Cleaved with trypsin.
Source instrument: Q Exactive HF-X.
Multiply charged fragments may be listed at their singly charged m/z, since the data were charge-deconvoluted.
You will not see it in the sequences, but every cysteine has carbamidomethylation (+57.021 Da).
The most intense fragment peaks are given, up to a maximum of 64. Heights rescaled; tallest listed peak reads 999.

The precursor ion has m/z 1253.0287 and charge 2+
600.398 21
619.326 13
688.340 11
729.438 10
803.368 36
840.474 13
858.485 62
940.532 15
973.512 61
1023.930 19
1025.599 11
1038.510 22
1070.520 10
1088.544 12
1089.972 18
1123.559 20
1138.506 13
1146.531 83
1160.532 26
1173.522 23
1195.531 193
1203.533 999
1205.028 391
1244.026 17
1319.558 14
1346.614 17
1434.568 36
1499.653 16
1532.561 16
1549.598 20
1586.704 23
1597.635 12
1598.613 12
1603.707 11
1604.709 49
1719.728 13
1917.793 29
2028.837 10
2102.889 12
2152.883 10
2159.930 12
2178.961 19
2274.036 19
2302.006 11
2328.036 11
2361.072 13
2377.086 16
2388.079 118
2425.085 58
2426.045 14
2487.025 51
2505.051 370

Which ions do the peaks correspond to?
600.40 y5+, 619.33 b5+, 688.34 b6-H3PO4+, 729.44 y6+, 803.37 b7-H3PO4+, 840.47 y7-H2O+, 858.49 y7+, 973.51 y8+, 1023.93 y17-H3PO4++, 1070.52 y9-H2O+, 1088.54 y9+, 1089.97 y18-H3PO4++, 1146.53 y19-H3PO4++, 1195.53 y19++, 1244.03 prec-H2O++, 1319.56 b11-H3PO4+, 1346.61 y11+, 1434.57 b12-H3PO4+, 1532.56 b12+, 1549.60 b13-H3PO4+, 1586.70 y13-H2O+, 1604.71 y13+, 1719.73 y14+, 1917.79 y16-H3PO4+, 2178.96 y18-H3PO4+, 2505.05 prec+

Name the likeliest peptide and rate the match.
DIK[+4.0251]EES[+79.9663]DEEEEDDEESGR[+6.0201]LR[+6.0201]
Estimated confidence: 99%

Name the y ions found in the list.
y5, y6, y7, y8, y9, y11, y13, y14 and y19.

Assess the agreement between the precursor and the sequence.
Using the theoretical m/z of 1253.0281, one obtains an error of +0.5 ppm.

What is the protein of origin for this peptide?
RNA-binding protein 33 (RBM33, Q96EV2), residues 200 to 219.

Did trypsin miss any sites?
Missed sites: 0.